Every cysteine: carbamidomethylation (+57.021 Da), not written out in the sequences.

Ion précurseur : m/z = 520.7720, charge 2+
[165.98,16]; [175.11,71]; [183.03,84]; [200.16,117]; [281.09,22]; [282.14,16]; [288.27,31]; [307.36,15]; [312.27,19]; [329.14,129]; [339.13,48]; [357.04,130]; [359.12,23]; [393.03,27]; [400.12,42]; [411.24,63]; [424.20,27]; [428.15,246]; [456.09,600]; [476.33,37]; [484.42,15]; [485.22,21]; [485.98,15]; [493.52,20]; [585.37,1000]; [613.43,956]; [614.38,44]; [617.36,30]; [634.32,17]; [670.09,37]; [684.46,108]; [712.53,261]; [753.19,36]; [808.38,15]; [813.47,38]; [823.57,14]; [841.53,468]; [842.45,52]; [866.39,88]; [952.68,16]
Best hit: none found

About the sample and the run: Sample organism: Bacillus subtilis subsp. subtilis str. 168. Conditions of this sample: strain: 168; material: cells; medium: LB; extract: anti-FLAG affinity pull-down, in-gel tryptic digest. For digestion, trypsin was used. Acquisition instrument: Q Exactive Plus. Fragment tolerance: 0.5 m/z.